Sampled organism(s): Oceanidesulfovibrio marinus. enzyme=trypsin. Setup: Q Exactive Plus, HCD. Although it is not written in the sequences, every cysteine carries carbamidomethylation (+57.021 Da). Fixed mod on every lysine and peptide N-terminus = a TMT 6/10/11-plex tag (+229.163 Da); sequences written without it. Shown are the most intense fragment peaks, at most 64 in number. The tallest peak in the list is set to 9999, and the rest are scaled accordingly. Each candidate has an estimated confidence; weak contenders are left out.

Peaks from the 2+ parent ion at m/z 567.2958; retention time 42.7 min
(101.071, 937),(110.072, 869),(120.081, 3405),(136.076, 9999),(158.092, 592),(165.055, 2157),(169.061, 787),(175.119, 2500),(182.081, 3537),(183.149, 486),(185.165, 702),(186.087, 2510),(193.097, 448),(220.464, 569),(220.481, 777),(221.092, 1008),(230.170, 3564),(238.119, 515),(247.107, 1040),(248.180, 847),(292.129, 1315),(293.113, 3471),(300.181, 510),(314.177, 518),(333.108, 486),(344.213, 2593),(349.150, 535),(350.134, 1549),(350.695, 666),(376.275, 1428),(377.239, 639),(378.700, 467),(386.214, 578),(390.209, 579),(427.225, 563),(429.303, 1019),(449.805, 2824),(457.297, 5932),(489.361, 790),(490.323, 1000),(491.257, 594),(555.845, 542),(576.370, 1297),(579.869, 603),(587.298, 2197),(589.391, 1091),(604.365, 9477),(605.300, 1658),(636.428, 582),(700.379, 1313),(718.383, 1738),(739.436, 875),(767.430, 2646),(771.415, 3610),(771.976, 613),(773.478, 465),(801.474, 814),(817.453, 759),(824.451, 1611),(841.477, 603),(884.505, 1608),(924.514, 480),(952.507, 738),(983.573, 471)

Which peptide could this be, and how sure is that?
* NLFYGQY - 99%

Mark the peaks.
136.076 → imm. Y
604.365 → b3
457.297 → b2
230.170 → intact tag
182.081 → y1
293.113 → y2-NH3
120.081 → imm. F
767.430 → b4
344.213 → b1
186.087 → int(GQ)
824.451 → b5
350.134 → y3-NH3
292.129 → y2-H2O
576.370 → a3
429.303 → a2
221.092 → int(YG)
101.071 → imm. Q
739.436 → a4
952.507 → b6
158.092 → int(GQ-CO)
349.150 → y3-H2O
924.514 → a6
193.097 → int(YG-CO)

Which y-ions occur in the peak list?
y1.

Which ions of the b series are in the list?
b1, b2, b3, b4, b5 and b6.

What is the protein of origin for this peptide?
ABC transporter substrate-binding protein (E8L03_05610, A0ABX6NCW1), residues 346 to 352 (shared; other genes: 1).

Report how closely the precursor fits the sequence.
By calculation the m/z is 567.2951, which means an error of +1.3 ppm.